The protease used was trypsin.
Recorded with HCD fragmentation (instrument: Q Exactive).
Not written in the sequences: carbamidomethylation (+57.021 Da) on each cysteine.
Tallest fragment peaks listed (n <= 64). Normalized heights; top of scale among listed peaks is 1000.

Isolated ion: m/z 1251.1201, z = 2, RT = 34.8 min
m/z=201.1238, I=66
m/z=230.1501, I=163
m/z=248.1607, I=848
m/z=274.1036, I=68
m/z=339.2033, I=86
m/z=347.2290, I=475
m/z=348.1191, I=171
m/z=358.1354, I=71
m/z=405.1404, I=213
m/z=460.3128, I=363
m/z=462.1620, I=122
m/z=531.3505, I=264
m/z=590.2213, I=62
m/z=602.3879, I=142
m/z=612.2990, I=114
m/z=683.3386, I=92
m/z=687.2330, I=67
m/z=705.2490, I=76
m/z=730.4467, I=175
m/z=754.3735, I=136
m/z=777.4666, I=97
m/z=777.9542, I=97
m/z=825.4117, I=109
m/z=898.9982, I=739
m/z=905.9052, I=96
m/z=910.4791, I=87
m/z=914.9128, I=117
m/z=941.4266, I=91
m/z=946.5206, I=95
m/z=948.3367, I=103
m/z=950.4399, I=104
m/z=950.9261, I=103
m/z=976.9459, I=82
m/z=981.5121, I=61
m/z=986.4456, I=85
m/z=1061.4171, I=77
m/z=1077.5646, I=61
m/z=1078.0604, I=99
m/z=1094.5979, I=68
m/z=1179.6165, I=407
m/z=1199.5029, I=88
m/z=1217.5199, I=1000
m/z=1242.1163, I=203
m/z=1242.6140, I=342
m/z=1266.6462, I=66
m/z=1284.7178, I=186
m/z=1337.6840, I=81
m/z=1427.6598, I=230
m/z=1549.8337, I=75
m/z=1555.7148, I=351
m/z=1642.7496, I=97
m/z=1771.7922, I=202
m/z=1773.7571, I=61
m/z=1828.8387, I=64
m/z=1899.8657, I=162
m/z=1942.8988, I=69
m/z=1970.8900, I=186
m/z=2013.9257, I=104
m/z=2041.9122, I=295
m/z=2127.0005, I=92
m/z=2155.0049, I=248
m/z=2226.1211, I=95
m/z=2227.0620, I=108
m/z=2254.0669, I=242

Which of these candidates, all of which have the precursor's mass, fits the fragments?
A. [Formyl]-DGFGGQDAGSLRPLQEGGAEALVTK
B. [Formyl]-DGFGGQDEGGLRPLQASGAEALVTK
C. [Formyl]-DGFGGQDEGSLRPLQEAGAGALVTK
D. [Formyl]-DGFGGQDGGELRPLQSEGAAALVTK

D fits best. b and y ions matched in the spectrum: 16 for A, 24 for B, 16 for C and 29 for D.

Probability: 85%
Annotated peaks:
| m/z | ion |
|---|---|
| 201.1238 | VT internal |
| 230.1501 | y2-H2O |
| 248.1607 | y2 |
| 274.1036 | SEG internal |
| 339.2033 | PLQ internal |
| 347.2290 | y3 |
| 348.1191 | b3 |
| 358.1354 | GGQD internal |
| 405.1404 | b4 |
| 460.3128 | y4 |
| 462.1620 | b5 |
| 531.3505 | y5 |
| 590.2213 | b6 |
| 602.3879 | y6 |
| 612.2990 | PLQSEG internal |
| 687.2330 | b7-H2O |
| 705.2490 | b7 |
| 730.4467 | y8 |
| 898.9982 | y18++ |
| 905.9052 | b18-H2O++ |
| 914.9128 | b18++ |
| 941.4266 | b19-H2O++ |
| 946.5206 | y10 |
| 948.3367 | b10 |
| 976.9459 | b20-H2O++ |
| 1061.4171 | b11 |
| 1077.5646 | y22++ |
| 1078.0604 | y22++ isotope |
| 1179.6165 | y24++ |
| 1199.5029 | b12-H2O |
| 1217.5199 | b12 |
| 1242.1163 | parent-H2O++ |
| 1242.6140 | parent-NH3++ |
| 1284.7178 | y13 |
| 1427.6598 | b14 |
| 1555.7148 | b15 |
| 1642.7496 | b16 |
| 1771.7922 | b17 |
| 1899.8657 | b19 |
| 1942.8988 | a20 |
| 1970.8900 | b20 |
| 2013.9257 | a21 |
| 2041.9122 | b21 |
| 2127.0005 | a22 |
| 2155.0049 | b22 |
| 2254.0669 | b23 |